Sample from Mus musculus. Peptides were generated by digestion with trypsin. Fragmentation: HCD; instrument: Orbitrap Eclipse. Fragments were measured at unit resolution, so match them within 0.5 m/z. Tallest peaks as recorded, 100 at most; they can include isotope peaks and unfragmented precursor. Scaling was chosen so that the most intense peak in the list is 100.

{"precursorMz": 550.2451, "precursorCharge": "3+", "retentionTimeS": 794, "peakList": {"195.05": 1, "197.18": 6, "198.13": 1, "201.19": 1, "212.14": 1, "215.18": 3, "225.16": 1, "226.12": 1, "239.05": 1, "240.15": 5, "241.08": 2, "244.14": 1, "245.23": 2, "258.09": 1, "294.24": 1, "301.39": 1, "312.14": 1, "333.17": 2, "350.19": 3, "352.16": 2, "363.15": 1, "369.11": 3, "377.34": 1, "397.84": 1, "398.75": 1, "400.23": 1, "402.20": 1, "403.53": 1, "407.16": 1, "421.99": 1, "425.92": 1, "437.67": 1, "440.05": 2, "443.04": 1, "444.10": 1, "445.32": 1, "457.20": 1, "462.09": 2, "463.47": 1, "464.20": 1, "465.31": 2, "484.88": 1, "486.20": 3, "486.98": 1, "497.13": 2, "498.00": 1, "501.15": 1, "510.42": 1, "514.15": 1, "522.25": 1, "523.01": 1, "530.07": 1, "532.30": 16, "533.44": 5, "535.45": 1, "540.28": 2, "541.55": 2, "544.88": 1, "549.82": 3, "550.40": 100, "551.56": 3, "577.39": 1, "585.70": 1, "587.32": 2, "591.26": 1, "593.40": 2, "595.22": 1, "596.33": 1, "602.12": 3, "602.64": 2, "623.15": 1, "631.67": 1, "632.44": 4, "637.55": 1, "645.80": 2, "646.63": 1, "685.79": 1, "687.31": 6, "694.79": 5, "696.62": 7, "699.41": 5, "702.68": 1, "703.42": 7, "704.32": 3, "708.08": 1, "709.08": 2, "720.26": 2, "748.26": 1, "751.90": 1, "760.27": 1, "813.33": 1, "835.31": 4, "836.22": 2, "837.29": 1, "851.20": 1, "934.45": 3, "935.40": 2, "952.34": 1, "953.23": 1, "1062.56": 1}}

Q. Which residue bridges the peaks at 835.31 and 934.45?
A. The separation is 99.14, consistent with valine (V) at residue mass 99.07.

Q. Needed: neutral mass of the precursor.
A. It comes to 1647.713 Da, via (m/z − 1.00728) × 3.

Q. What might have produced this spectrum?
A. EQEAEKVDEEEGEK (confidence 99%)

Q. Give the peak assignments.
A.
240.15	b2-H2O
333.17	y3
369.11	b3-H2O
462.09	y4
465.31	b8++
587.32	b5
591.26	y5
596.33	y10++
631.67	y11++
687.31	b12++
696.62	y12++
720.26	y6
835.31	y7
836.22	y7 isotope
934.45	y8
935.40	y8 isotope
1062.56	y9

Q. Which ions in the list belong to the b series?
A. b5, b8 and b12.

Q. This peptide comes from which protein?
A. A-kinase anchor protein 12 (Akap12, Q9WTQ5), residues 316 to 329.

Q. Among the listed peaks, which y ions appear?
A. y3, y4, y5, y6, y7, y8, y9, y10, y11 and y12.

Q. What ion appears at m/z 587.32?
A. The signal at m/z 587.32 is annotated b5: the first 5 residues (EQEAE), charge 1+.